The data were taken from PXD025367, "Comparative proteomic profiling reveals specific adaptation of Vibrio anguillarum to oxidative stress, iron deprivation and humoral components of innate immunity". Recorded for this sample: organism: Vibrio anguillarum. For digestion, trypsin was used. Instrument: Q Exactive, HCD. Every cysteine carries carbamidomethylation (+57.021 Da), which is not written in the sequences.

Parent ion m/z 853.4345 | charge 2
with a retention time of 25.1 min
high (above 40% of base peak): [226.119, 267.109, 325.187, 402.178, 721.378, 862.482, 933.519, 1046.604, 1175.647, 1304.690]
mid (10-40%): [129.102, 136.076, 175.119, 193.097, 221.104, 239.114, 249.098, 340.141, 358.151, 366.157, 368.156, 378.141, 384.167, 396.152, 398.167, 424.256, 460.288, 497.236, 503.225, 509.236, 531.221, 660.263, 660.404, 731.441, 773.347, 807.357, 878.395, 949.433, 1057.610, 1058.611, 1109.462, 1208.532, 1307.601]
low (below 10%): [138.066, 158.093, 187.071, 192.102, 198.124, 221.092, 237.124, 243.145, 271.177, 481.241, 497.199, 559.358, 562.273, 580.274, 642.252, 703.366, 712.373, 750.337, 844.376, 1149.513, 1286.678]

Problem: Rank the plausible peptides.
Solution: YTHQ(deam)EIAMATVTALR
Estimated confidence: 99%

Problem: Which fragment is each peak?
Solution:
136.076	imm Y
158.093	y(1)-NH3
175.119	y(1)
221.104	internal TH-H2O
237.124	a(2)
239.114	internal TH
267.109	internal HQ(deam)
271.177	y(2)-NH3
368.156	internal THQ(deam)
378.141	internal HQ(deam)E-H2O
384.167	b(3)-H2O
396.152	internal HQ(deam)E
402.178	b(3)
460.288	y(4)
497.199	internal THQ(deam)E
503.225	a(4)
509.236	internal HQ(deam)EI
531.221	b(4)
559.358	y(5)
642.252	b(5)-H2O
660.263	b(5)
660.404	y(6)
712.373	y(13)-H2O^2
721.378	y(13)^2
731.441	y(7)
773.347	b(6)
862.482	y(8)
933.519	y(9)
1046.604	y(10)
1175.647	y(11)
1286.678	y(12)-H2O
1304.690	y(12)

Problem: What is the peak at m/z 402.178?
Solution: At m/z 402.178: b(3), corresponding to the first 3 residues (YTH), charge 1+.

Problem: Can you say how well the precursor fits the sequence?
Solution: The calculated m/z comes out at 853.4325, for an error of +2.3 ppm.

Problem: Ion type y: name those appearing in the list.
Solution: y1, y4, y5, y6, y7, y8, y9, y10, y11, y12 and y13.